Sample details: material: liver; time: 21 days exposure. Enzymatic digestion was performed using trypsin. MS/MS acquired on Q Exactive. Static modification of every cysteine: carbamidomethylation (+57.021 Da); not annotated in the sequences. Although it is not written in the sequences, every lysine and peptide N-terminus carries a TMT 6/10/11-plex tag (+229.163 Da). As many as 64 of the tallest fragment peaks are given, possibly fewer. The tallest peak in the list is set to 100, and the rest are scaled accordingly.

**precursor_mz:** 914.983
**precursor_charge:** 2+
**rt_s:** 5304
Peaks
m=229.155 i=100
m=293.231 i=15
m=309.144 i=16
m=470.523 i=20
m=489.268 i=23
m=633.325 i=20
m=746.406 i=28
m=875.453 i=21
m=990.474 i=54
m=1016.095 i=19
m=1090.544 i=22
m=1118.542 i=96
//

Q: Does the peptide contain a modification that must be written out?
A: No reportable modification.

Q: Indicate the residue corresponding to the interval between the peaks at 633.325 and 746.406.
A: Gap 113.081: leucine or isoleucine (L/I), residue mass 113.084.

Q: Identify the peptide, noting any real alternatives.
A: MQGSLEDQIIAANPL (prob. 99%)

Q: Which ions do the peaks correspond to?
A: 229.155 y(2)+, 489.268 b(2)+, 633.325 b(4)+, 746.406 b(5)+, 875.453 b(6)+, 990.474 b(7)+, 1090.544 a(8)+, 1118.542 b(8)+

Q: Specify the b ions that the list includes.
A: b2, b4, b5, b6, b7 and b8.

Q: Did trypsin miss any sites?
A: No.

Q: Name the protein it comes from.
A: Myosin heavy chain, fast skeletal muscle (zgc:66156, A0AB32TF38), residues 214 to 228; the same sequence is also encoded elsewhere (other genes: 9).

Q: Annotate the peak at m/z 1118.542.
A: The peak at m/z 1118.542 is b(8)+: the first 8 residues (MQGSLEDQ), charge 1+.